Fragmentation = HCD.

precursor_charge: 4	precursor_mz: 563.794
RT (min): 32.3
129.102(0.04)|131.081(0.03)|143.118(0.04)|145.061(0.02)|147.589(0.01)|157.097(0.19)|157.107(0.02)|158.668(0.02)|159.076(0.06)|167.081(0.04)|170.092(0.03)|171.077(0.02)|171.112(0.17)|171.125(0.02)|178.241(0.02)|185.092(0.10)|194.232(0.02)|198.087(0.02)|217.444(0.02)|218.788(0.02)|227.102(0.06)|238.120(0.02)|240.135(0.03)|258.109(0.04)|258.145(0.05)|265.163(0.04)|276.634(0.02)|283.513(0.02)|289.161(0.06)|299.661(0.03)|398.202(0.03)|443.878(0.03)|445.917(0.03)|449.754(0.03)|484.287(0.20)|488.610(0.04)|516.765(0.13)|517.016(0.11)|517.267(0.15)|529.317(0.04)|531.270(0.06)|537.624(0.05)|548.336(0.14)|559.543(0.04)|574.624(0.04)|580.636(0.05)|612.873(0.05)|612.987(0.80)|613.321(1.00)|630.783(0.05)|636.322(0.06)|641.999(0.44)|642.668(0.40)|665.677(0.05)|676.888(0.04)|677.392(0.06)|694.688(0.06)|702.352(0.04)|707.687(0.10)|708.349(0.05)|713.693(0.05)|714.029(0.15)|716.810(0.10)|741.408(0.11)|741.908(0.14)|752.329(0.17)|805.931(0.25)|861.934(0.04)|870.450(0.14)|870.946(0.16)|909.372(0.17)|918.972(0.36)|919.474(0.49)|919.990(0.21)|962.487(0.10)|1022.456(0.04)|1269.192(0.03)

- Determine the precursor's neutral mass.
  2251.147 Da, i.e. (m/z − 1.00728) × 4.

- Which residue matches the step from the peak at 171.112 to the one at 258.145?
  The gap equals 87.033 and corresponds to serine (S), which has a residue mass of 87.032.

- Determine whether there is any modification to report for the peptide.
  No, there is none to report.

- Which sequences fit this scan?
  {"LGSASPEEEQEKPILDRPTR": 0.99}

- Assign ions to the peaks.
  613.321 [y15 3+ iso1], 612.987 [y15 3+], 919.474 [y15 2+ iso1], 641.999 [y16 3+], 918.972 [y15 2+], 805.931 [y13 2+], 484.287 [y8 2+], 171.112 [b2], 870.946 [y14 2+ iso1], 741.908 [y12 2+ iso1], 548.336 [y9 2+], 870.450 [y14 2+], 741.408 [y12 2+], 962.487 [y16 2+], 694.688 [y18 3+], 258.145 [b3], 537.624 [y13 3+], 713.693 [y19 3+], 580.636 [y14 3+], 665.677 [y17 3+], 265.163 [y4 2+], 559.543 [precursor-NH3 4+], 529.317 [y4], 143.118 [a2], 676.888 [y11 2+], 861.934 [y14-NH3 2+], 240.135 [b3-H2O], 398.202 [b5-H2O], 157.107 [y1-H2O]

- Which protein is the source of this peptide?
  SUZ RNA-binding domain-containing (SZRD1, Q7Z422), residues 103 to 122.

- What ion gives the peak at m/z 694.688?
  The ion observed at m/z 694.688 is y18 3+. It represents the last 18 residues (SASPEEEQEKPILDRPTR), charge 3+.

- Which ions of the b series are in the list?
  b2 and b3.

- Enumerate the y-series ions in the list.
  y4, y8, y9, y11, y12, y13, y14, y15, y16, y17, y18 and y19.